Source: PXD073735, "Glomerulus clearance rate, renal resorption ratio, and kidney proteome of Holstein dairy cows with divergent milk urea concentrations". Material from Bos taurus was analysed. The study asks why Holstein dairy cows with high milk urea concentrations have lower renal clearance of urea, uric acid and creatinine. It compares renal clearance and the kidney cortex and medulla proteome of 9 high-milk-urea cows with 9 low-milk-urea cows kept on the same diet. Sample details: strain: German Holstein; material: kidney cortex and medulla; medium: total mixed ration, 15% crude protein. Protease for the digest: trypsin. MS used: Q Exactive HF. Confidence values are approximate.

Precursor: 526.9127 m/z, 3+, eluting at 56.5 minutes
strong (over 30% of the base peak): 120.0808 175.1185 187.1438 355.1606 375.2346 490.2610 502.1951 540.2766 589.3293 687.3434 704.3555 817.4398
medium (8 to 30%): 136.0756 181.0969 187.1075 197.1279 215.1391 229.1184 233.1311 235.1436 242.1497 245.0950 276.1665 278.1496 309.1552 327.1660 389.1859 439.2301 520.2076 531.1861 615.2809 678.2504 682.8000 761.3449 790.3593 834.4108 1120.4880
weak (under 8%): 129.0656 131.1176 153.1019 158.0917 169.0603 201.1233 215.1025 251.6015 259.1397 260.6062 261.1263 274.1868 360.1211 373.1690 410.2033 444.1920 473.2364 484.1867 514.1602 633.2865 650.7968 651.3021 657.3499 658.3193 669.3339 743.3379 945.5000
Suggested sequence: TIPM[+15.9949]DGNFFTYTR [0.99]
PTMs: oxidation on M4 | Explained intensity: 40% | Protein match: Aldehyde dehydrogenase 1A1 (ALDH1A1, P48644) | Residues: 144-156 | Taxon: Bos taurus
Identified fragments: 120.0808 (imm. F), 187.1438 (a2), 540.2766 (y4), 175.1185 (y1), 687.3434 (y5), 439.2301 (y3), 531.1861 (internal PM[+15.9949]DGN), 136.0756 (imm. Y), 215.1391 (b2), 678.2504 (internal PM[+15.9949]DGNF), 197.1279 (b2-H2O), 682.8000 (y11++), 834.4108 (y6), 276.1665 (y2), 669.3339 (y5-H2O), 360.1211 (internal PM[+15.9949]D), 651.3021 (y11-CH4SO++ M+1), 650.7968 (y11-CH4SO++), 158.0917 (y1-NH3), 259.1397 (y2-NH3)
Likely also present: EGSVM[+15.9949]LQIDVDTVR (3+), giving 274.1868 (y2), 373.1690 (b4), 375.2346 (y3), 490.2610 (y4), 520.2076 (b5), 589.3293 (y5), 633.2865 (b6), 704.3555 (y6), 761.3449 (b7), 817.4398 (y7), 945.5000 (y8)